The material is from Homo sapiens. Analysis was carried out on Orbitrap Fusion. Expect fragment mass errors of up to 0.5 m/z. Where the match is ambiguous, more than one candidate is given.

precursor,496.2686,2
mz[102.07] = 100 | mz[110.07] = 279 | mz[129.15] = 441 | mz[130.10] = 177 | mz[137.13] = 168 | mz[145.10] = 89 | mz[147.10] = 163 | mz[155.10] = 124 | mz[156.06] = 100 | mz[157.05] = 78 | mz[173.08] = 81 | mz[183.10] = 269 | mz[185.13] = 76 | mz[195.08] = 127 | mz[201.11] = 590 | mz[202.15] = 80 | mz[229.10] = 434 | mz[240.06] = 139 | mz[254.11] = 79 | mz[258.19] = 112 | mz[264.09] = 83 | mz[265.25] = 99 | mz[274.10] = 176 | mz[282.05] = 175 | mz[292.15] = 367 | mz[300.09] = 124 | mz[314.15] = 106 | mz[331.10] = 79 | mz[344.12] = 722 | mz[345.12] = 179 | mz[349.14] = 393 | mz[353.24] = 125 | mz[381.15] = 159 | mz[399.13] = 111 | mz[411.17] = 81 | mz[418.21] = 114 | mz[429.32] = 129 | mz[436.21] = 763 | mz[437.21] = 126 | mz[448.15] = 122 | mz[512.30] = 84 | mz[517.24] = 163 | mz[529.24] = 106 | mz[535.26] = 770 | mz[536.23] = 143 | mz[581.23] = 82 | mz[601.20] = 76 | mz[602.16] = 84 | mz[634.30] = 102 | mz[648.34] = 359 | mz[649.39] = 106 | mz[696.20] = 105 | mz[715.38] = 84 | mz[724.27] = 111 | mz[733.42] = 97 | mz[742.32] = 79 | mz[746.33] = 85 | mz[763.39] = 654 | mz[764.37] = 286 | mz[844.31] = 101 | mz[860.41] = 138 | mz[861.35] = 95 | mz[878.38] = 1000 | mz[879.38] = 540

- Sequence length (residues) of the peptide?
  Peptide length = 9 residues.

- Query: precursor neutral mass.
  990.523 Da, found by subtracting 1.00728 from the m/z and multiplying the difference by 2.

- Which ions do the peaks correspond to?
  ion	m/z
imm. H	110.07
y1-H2O	137.13
y1	155.10
a2	201.11
b2	229.10
y2-H2O	274.10
y2	292.15
y3-H2O	331.10
b3	344.12
y3	349.14
y4-H2O	418.21
y4	436.21
y4 13C	437.21
y5-H2O	517.24
y5	535.26
y5 13C	536.23
y6	648.34
y6 13C	649.39
y7-NH3	746.33
y7	763.39
y7 13C	764.37
y8-H2O	860.41
y8	878.38
y8 13C	879.38

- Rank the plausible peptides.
  IDDIVSGHK(+8.01), firm

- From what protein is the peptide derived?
  T-complex protein 1 subunit gamma (CCT3, P49368), residues 519 to 527.

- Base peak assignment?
  m/z 878.38 corresponds to y8, i.e. the last 8 residues (DDIVSGHK), charge 1+.